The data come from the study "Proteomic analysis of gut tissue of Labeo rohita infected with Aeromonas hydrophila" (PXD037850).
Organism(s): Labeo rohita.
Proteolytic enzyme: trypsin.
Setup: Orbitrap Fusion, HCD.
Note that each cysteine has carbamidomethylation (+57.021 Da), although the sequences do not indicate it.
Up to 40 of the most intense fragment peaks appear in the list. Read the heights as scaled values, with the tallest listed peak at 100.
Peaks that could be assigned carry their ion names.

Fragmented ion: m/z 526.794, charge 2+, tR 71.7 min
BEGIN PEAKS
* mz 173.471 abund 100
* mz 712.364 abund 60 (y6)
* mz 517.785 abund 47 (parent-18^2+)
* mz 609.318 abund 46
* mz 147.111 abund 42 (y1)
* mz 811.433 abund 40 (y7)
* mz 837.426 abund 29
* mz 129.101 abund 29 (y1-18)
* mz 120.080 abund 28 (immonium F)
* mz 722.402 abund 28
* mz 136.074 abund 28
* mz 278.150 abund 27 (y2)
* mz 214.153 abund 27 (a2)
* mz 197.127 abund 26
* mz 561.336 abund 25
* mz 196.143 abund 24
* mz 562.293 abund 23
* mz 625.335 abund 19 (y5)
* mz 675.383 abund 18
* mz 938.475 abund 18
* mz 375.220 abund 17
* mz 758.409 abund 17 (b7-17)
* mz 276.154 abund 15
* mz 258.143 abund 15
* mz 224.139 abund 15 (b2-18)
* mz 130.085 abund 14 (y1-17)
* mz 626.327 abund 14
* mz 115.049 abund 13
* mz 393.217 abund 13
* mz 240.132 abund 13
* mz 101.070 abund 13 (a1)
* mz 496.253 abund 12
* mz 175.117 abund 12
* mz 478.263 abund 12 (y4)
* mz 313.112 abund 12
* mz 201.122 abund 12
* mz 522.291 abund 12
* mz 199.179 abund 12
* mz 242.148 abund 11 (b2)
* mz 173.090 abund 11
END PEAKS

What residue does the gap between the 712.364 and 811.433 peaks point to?
The match is valine (V): gap 99.069, residue mass 99.068.

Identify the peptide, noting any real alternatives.
QLVSFSLMK
Confidence in the match: 99%

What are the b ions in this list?
b2.

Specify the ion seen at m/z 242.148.
Ion: b2. m/z: 242.148. Corresponds to the first 2 residues (QL), charge 1+.

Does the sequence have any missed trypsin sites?
None.

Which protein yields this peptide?
Wiz-like isoform X1 (ROHU_003783, A0A498NUR8), residues 200 to 208 (other genes whose proteins hold it: 3).